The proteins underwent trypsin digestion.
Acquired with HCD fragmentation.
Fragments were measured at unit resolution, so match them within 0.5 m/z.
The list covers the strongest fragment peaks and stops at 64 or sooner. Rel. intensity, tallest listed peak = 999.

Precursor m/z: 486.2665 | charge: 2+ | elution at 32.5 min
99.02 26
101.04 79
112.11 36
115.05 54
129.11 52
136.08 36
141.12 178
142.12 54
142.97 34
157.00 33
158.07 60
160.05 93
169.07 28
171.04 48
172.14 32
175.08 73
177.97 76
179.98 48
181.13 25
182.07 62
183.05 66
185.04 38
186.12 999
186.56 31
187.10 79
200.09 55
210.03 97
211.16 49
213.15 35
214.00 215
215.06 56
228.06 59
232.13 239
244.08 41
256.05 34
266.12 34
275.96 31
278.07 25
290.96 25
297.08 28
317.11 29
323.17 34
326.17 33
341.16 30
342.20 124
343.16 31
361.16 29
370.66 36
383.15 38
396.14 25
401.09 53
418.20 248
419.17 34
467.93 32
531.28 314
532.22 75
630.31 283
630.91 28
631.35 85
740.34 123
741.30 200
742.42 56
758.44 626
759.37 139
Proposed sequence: [Carbamidomethyl]-GVQVLGEGR
Estimated probability: 90%
Other candidates: none
Chemical formula: C40H70N14O14
Calculated mass: 970.5196 Da
Precursor error: -1.2 ppm
Matched intensity: 66%
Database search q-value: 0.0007
Measured neutral mass: 970.518 Da
Annotation: b1 = 115.05 | y1-NH3 = 158.07 | y1 = 175.08 | a2 = 186.12 | y4²⁺ = 210.03 | b2 = 214.00 | y2 = 232.13 | b3 = 342.20 | y3 = 361.16 | y4 = 418.20 | y4 13C = 419.17 | y5 = 531.28 | y5 13C = 532.22 | y6 = 630.31 | b7 = 740.34 | y7-NH3 = 741.30 | y7-NH3 13C = 742.42 | y7 = 758.44 | y7 13C = 759.37